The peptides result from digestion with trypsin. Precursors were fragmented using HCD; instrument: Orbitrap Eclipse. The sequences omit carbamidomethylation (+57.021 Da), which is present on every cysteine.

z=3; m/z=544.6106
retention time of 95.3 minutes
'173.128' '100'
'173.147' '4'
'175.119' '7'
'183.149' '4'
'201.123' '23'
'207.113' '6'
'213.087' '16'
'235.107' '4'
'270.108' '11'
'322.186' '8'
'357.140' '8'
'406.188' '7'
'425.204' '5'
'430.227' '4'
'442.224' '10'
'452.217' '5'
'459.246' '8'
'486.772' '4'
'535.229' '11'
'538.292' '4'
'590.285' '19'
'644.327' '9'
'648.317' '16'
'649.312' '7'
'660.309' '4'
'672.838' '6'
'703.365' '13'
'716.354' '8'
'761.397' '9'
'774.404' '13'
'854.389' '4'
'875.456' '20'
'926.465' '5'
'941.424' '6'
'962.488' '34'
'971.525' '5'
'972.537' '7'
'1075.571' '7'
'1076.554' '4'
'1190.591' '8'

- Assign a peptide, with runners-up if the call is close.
  SLSGPDLSTALMHFR
Confidence in the match: 0.99

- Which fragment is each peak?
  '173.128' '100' [a2]
'173.147' '4' [none]
'175.119' '7' [y1]
'183.149' '4' [none]
'201.123' '23' [b2]
'207.113' '6' [none]
'213.087' '16' [int(PD)]
'235.107' '4' [none]
'270.108' '11' [int(GPD)]
'322.186' '8' [y2]
'357.140' '8' [int(SGPD)]
'406.188' '7' [none]
'425.204' '5' [none]
'430.227' '4' [none]
'442.224' '10' [b5]
'452.217' '5' [none]
'459.246' '8' [y3]
'486.772' '4' [none]
'535.229' '11' [none]
'538.292' '4' [y9 2+]
'590.285' '19' [y4]
'644.327' '9' [y11 2+]
'648.317' '16' [none]
'649.312' '7' [none]
'660.309' '4' [none]
'672.838' '6' [y12 2+]
'703.365' '13' [y5]
'716.354' '8' [y13 2+]
'761.397' '9' [none]
'774.404' '13' [y6]
'854.389' '4' [none]
'875.456' '20' [y7]
'926.465' '5' [none]
'941.424' '6' [none]
'962.488' '34' [y8]
'971.525' '5' [none]
'972.537' '7' [none]
'1075.571' '7' [y9]
'1076.554' '4' [none]
'1190.591' '8' [y10]